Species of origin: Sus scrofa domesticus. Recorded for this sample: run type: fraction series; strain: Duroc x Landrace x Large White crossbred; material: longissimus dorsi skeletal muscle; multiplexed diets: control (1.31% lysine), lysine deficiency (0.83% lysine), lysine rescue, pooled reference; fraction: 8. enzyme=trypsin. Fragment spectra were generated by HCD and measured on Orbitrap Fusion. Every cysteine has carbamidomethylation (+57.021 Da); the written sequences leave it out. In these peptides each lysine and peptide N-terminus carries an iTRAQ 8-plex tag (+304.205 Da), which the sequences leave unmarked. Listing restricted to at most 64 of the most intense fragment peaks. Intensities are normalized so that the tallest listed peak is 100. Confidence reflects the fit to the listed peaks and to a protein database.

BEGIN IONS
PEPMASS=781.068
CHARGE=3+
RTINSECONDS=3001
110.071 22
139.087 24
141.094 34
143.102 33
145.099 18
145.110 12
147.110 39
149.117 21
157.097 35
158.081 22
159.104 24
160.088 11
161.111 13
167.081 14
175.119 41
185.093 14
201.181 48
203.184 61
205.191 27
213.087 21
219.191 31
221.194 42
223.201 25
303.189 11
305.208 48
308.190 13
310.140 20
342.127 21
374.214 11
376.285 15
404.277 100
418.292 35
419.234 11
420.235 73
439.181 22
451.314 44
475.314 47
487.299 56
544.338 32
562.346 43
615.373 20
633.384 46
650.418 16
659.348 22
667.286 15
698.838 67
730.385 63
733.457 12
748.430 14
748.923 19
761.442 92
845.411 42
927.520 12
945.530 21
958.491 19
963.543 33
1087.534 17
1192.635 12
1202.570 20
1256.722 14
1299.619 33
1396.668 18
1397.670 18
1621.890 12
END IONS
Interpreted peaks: 175.12: y1 | 374.21: y3 | 487.30: y4 | 659.35: y6 | 730.39: y7 | 845.41: y8 | 958.49: y9 | 1087.53: y10 | 1202.57: y11 | 1299.62: y12 | 1396.67: y13 | 698.84: y13(2+) | 404.28: b1 | 475.31: b2 | 562.35: b3 | 633.38: b4 | 761.44: b5 | 945.53: b7 | 544.34: b3-18 | 615.37: b4-18 | 927.52: b7-18 | 376.29: a1 | 157.10: int. PS-28 | 167.08: int. PS-18 | 185.09: int. PS | 213.09: int. PD | 310.14: int. PPD | 342.13: int. PDE | 439.18: int. PPDE | 1397.67: y13 iso1
Possible sequences:
#1 VASAQPSPPDELDAGDLAQR	99%
Calculated monoisotopic mass: 2340.1864 Da | Bonds covered: 16 of 19 | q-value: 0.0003 | Residues the ladder does not order: P6-S7, G15-D16, A18-Q19